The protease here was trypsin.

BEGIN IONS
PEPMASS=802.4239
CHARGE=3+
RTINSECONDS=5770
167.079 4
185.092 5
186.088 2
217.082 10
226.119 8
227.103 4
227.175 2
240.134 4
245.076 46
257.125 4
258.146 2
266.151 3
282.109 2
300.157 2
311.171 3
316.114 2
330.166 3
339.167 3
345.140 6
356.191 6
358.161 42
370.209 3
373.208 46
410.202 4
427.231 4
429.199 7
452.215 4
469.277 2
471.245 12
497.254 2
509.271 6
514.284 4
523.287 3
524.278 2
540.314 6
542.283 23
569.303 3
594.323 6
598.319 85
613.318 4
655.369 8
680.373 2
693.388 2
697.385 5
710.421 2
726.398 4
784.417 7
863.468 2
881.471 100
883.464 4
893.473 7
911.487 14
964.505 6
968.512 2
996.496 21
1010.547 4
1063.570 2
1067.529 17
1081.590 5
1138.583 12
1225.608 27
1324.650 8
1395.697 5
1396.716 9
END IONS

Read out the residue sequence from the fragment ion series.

The neutral mass of the precursor (m/z 802.4239, 3+) is 2404.250 Da.

In the y series, reading runs from the C-terminus and begins at water plus a proton (19.018):
y 373.208: +354.190 = an unassigned stretch
y 598.319: +225.111 = tentatively P + Q, order unknown
y 697.385: +99.066 = V
y 784.417: +87.032 = S
y 881.471: +97.054 = P
y 996.496: +115.025 = D
y 1067.529: +71.033 = A
y 1138.583: +71.054 = A
y 1225.608: +87.025 = S
y 1395.697: +170.089 = tentatively A + V, or G + L/I, order unknown
MH+ - last y ion: 1009.56 = an unassigned stretch

The b series goes from the N-terminus, and its starting value is a proton (1.007):
b2 245.076: +244.069 = tentatively D + E, or M(+15.99) + P, order unknown
b3 358.161: +113.085 = L/I
b4 471.245: +113.084 = L/I
b5 542.283: +71.038 = A
b6 655.369: +113.086 = L/I
b7 726.398: +71.029 = A
b9 911.487: +185.089 = tentatively A + N, or G + Q, order unknown
b10 1010.547: +99.060 = V
b11 1081.590: +71.043 = A

Between the cleavages of b 1081.590 and y 1225.608, by the precursor mass: 99.07 = V

Together the steps give [244.069]LLALA[185.089]VAVSAADPSV[225.111][354.190], with each open stretch written as its mass. I and L are not distinguished.

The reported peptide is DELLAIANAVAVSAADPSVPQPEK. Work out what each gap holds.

The gap of 244.069 is DE, calculated 244.070.
The gap of 185.089 is NA, calculated 185.080.
The gap of 225.111 is PQ, calculated 225.111.
The gap of 354.190 is PEK, calculated 354.190.
The peptide's calculated mass is 2404.249 Da.

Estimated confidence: 99%
Explained peaks:
* 881.47 = y8
* 598.32 = y5
* 373.21 = y3
* 245.08 = b2
* 358.16 = b3
* 1225.61 = y12
* 542.28 = b5
* 996.50 = y9
* 1067.53 = y10
* 911.49 = b9
* 471.25 = b4
* 1138.58 = y11
* 217.08 = a2
* 226.12 = int. PQ
* 655.37 = b6
* 1324.65 = y13
* 893.47 = b9-H2O
* 784.42 = y7
* 345.14 = int. SAAD
* 509.27 = int. PSVPQ
* 356.19 = int. ANAV
* 1395.70 = y14
* 1081.59 = b11
* 697.39 = y6
* 185.09 = int. PS
* 726.40 = b7
* 452.22 = int. PQPE
* 257.13 = int. ANA
* 514.28 = a5
* 1010.55 = b10
* 613.32 = y12²⁺
* 227.10 = int. PE
* 330.17 = a3
* 370.21 = int. AIAN
* 227.18 = int. LL
* 524.28 = b5-H2O
* 680.37 = y6-NH3
* 258.15 = y2-H2O
* 1063.57 = b11-H2O
* 863.47 = y8-H2O
* 186.09 = int. AN